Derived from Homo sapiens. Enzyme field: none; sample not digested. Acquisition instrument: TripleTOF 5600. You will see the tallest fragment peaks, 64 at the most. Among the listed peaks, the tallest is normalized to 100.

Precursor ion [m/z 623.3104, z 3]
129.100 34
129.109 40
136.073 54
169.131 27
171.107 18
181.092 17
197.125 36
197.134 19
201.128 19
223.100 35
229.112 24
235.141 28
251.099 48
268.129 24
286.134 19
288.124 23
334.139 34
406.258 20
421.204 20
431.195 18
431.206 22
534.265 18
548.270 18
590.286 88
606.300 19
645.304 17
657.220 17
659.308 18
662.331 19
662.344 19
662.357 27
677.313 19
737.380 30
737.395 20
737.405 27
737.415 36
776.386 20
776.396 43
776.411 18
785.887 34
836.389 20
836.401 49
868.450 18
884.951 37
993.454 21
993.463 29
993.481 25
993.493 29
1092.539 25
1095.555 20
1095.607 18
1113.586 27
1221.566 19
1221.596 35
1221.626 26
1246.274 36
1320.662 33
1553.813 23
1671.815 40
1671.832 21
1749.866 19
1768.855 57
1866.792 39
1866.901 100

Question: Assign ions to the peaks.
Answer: {"136.073": "imm(Y)", "169.131": "a2", "197.125": "b2", "431.195": "int VEVC", "534.265": "y5", "548.270": "b5", "590.286": "y16^3+", "645.304": "y6-NH3", "659.308": "b12-NH3^2+", "662.344": "y6", "677.313": "int PTSYVE", "776.386": "b7", "785.887": "y14^2+", "836.401": "y15^2+", "884.951": "y16^2+", "993.463": "y9", "1092.539": "y10", "1221.566": "y11", "1320.662": "y12", "1671.815": "y15", "1768.855": "y16"}

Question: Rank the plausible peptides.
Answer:
#1 VPTSYVEVCLDKNAKDS - 0.99